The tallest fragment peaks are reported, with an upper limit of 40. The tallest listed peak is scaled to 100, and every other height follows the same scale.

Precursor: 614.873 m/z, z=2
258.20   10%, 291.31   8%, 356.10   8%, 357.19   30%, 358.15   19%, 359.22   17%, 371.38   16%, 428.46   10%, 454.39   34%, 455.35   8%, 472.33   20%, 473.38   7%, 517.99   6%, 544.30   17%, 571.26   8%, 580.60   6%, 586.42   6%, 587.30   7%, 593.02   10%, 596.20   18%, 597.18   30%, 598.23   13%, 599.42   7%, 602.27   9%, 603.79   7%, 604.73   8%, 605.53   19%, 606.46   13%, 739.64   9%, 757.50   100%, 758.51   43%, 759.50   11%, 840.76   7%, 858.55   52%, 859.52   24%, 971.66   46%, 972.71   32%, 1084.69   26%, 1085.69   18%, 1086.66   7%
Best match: [+144.1021]-LITPAVVSER (confidence 0.90)
Modifications: an iTRAQ 4-plex tag on the N-terminus
Theoretical neutral mass: 1227.7309 Da
Matched intensity: 53%
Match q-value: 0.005
Observed mass: 1227.731 Da
Order not shown by the fragments: P4-V6, V7-R10
Peak annotations: 258.20 = b1, 371.38 = b2, 454.39 = b3-H2O, 472.33 = b3 or y4-H2O, 571.26 = y5-H2O, 739.64 = b6, 757.50 = y7, 758.51 = y7+i, 858.55 = y8, 859.52 = y8+i, 971.66 = y9, 972.71 = y9+i

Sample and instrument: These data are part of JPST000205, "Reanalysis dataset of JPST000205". Source species: Homo sapiens. The sample: strain: HCT116; material: cells; health: colorectal cancer; itraq mix: metastatic clone (116, 117) vs non-metastatic parent clone (114, 115). Enzyme used for proteolysis: trypsin. The measurements were made on LTQ Orbitrap Velos. Fragment masses are of low resolution, good to about 0.5 m/z.